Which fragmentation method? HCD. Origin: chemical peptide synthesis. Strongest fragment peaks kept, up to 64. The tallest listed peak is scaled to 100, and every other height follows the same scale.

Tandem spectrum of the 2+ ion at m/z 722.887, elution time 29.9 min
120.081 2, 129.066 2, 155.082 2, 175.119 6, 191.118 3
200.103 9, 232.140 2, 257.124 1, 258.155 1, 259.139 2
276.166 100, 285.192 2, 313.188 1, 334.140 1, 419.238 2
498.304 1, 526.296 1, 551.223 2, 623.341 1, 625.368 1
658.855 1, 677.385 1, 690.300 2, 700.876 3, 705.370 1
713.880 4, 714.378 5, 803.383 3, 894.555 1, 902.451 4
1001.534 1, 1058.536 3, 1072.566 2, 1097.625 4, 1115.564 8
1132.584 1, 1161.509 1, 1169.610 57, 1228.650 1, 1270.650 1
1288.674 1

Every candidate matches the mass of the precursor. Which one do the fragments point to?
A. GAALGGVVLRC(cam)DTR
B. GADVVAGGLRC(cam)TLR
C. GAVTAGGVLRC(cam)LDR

(A)
Series b and y, matched ions: 14 for A, 5 for B and 4 for C.

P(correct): 0.99
Marked peaks:
* 276.166 = y2
* 1169.610 = b12
* 200.103 = b3
* 1115.564 = y10-NH3
* 175.119 = y1
* 714.378 = prec-NH3^2
* 713.880 = prec-H2O^2
* 902.451 = y7-NH3
* 803.383 = y6-NH3
* 1058.536 = y9-NH3
* 259.139 = y2-NH3
* 285.192 = a4
* 690.300 = y5-NH3
* 129.066 = b2
* 551.223 = y4
* 526.296 = b7
* 498.304 = a7
* 658.855 = y12^2
* 313.188 = b4
* 623.341 = y11^2
* 1270.650 = b13
* 1228.650 = y11-NH3
* 894.555 = b10
* 625.368 = b8
* 1132.584 = y10
* 258.155 = y2-H2O